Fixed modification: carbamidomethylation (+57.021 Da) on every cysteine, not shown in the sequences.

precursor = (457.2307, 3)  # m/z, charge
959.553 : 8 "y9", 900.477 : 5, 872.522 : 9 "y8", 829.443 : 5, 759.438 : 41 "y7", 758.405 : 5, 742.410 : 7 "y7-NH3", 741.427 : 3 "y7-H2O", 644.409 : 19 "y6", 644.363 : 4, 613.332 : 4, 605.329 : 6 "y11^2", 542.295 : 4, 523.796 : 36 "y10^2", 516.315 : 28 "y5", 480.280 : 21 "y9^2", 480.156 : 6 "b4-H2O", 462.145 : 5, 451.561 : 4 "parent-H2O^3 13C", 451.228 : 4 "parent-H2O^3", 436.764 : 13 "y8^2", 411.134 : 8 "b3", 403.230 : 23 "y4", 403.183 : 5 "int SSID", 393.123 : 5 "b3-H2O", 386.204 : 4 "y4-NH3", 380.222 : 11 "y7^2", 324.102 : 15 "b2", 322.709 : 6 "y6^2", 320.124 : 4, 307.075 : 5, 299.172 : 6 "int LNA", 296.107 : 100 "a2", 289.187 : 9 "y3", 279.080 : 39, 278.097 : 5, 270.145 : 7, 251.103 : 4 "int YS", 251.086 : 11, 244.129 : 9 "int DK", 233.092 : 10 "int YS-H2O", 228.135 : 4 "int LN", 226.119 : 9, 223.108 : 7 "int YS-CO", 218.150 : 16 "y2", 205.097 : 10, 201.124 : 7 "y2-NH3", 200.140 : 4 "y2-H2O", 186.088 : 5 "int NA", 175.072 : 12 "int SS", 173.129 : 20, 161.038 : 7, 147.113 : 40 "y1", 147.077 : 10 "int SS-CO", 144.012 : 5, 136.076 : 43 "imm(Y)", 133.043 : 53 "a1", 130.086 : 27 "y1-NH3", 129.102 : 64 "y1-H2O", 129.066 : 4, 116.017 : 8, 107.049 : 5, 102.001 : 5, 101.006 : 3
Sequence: CYSSIDKLNAAK, probability 0.99
Formula: C58H96N16O20S | Calculated monoisotopic mass: 1368.6708 Da | Matched intensity: 80% | Cleavages seen: 11 of 11 | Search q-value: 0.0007 | Protein match: Hemopexin (Hpx, Q91X72) | Species: Mus musculus | Measured neutral mass: 1368.670 Da

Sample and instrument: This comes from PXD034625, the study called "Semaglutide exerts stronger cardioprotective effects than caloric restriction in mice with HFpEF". The sample comes from Mus musculus. Sample conditions: material: blood plasma. The protein sample was treated with trypsin for digestion. Fragmented using HCD.